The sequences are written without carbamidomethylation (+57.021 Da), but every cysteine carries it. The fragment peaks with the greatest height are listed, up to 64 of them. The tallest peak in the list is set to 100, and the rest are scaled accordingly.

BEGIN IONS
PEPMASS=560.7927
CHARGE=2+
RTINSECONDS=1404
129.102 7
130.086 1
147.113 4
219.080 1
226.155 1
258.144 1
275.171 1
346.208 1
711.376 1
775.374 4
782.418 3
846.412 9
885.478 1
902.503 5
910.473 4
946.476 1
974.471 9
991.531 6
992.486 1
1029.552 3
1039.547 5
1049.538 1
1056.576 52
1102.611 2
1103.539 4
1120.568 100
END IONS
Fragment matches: 129.102 y(1)-18, 130.086 y(1)-17, 147.113 y(1), 219.080 b(2), 258.144 y(2)-17, 275.171 y(2), 346.208 y(3), 711.376 b(7)-64, 775.374 b(7), 782.418 b(8)-64, 846.412 b(8), 885.478 y(8)-17, 902.503 y(8), 910.473 b(9)-64, 946.476 a(9), 974.471 b(9), 1049.538 y(9)
Interpretation: AM[+15.9949]SERALAQK
Reliability: almost certain, 99%
Monoisotopic mass: 1119.5706 Da; Bond coverage: 5 of 9; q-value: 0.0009; Species: Homo sapiens; Precursor neutral mass: 1119.571 Da; Order taken from the database: S3-L7

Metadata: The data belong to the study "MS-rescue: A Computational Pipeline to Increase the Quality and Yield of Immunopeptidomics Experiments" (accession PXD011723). The sample analysed here came from Homo sapiens. Note that the peptides were measured with no protease digestion. Spectrometer: Orbitrap Fusion Lumos.